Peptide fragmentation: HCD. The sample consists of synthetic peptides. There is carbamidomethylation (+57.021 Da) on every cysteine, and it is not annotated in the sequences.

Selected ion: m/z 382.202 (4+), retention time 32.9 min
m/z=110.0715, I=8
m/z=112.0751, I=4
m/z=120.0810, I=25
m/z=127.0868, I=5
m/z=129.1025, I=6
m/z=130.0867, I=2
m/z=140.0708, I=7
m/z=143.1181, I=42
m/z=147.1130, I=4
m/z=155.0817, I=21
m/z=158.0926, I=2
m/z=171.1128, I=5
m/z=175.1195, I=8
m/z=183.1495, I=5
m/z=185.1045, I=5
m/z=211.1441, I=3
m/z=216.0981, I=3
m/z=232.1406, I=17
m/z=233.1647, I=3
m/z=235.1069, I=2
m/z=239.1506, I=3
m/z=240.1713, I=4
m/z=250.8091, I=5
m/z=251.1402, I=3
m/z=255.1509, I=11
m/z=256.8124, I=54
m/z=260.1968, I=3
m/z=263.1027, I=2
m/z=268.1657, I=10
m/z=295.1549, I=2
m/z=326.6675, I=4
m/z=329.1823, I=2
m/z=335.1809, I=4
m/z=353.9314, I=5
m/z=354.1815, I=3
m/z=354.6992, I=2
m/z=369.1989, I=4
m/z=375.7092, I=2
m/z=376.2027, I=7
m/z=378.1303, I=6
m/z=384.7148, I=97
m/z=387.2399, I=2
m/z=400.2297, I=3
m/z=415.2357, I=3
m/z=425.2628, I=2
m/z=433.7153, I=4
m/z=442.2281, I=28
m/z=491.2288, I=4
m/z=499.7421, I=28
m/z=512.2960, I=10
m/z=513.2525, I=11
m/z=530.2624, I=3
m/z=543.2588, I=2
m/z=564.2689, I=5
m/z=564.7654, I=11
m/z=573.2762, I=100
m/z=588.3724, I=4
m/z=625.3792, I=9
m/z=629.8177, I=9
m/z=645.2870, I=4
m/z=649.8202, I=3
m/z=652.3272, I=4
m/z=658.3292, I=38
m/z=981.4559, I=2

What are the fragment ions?
175.1195: y1+ +R
232.1406: y2+ +G
369.1989: y3+ +H
185.1045: y3++
513.2525: y5+ +GS
335.1809: y6++ +R
384.7148: y7++ +V
256.8124: y7+++
442.2281: y8++ +D
295.1549: y8+++
499.7421: y9++ +D
573.2762: y10++ +F
629.8177: y11++ +I
658.3292: y12++ +G
353.9314: y13++++ +P
211.1441: b2+ +LP
268.1657: b3+ +G
158.0926: y1-NH3+
652.3272: y6-NH3+
326.6675: y6-NH3++
375.7092: y7-H2O++
376.2027: y7-NH3++
433.7153: y8-NH3++
981.4559: y9-NH3+
491.2288: y9-NH3++
564.2689: y10-H2O++
564.7654: y10-NH3++
649.8202: y12-NH3++
183.1495: a2+
240.1713: a3+
127.0868: int(PG-CO)
143.1181: int(GI-CO)
155.0817: int(PG)
171.1128: int(GI)
235.1069: int(FD-CO)
263.1027: int(FD)
378.1303: int(FDD)
400.2297: int(VRGS)
415.2357: int(PGIF)
530.2624: int(PGIFD)
645.2870: int(PGIFDD)
110.0715: immonium H
120.0810: immonium F
354.1815: y13++++ 13C

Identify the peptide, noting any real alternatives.
LPGIFDDVRGSHGR (confidence 0.99)